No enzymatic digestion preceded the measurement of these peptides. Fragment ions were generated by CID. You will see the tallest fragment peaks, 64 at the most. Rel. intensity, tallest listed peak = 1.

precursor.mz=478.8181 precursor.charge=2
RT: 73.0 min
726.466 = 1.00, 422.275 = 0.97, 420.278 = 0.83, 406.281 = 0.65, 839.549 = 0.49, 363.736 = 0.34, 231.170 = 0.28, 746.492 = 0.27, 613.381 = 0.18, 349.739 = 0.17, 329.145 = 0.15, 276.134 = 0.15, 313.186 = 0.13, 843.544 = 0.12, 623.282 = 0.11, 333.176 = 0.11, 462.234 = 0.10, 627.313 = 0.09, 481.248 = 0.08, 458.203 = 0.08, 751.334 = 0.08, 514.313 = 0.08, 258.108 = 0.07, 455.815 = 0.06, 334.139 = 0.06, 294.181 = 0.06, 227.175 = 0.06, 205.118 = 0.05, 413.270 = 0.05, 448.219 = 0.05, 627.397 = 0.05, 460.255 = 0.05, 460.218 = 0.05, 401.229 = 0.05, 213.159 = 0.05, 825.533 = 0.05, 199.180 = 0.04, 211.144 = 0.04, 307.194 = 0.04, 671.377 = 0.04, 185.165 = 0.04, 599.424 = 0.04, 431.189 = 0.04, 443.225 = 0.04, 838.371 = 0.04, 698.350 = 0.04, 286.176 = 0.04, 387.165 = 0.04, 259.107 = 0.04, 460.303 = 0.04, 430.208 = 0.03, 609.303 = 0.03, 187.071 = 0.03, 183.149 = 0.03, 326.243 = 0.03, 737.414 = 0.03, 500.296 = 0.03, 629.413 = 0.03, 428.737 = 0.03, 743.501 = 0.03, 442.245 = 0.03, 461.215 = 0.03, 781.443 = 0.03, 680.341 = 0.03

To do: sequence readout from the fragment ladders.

Converting the precursor at m/z 478.8181 (2+) to neutral mass gives 955.622 Da.

The y series is read from the C-terminus and starts from water plus a proton (19.018):
y2 231.170: +212.152 = possibly L/I + V (order not shown)
y? 599.424: +368.254 = residues not identified by this step
y? 746.492: +147.068 = F
y? 843.544: +97.052 = P
How far from the last y ion to MH+? 113.08 = L/I

Reading from the N-terminal end, the b series starts at a proton (1.007):
b2 211.144: +210.137 = possibly L/I + P (order not shown)
b4 514.313: +303.169 = possibly F + R (order not shown)
b5 613.381: +99.068 = V
b6 726.466: +113.085 = L/I
b7 839.549: +113.083 = L/I
What remains between the final b ion and the whole peptide (MH+, less water)? 99.07 = V

Between the cleavages of b 514.313 and y 599.424, by the precursor mass: 156.10 = R

The peptide assignment is LPFRVLLV, for which the calculated mass is 955.622 Da. The steps do not tell L from I, so the letters chosen there are not shown by the ladders.

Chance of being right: 0.99
Assignments: {"231.170": "y2", "599.424": "y5", "746.492": "y6", "843.544": "y7", "422.275": "y7^2", "211.144": "b2", "514.313": "b4", "613.381": "b5", "307.194": "b5^2", "726.466": "b6", "363.736": "b6^2", "839.549": "b7", "420.278": "b7^2", "213.159": "y2-18", "326.243": "y3-18", "183.149": "a2", "199.180": "int(LL-28)", "227.175": "int(LL)", "401.229": "int(PFR)", "500.296": "int(PFRV)"}
Likely co-fragmented peptide: DAAAFFQSV (2+, m/z 478.23): b2 187.071, y2 205.118, b3 258.108, b4 329.145, y3 333.176, b6 623.282, y5 627.313, y6 698.350, b8 838.371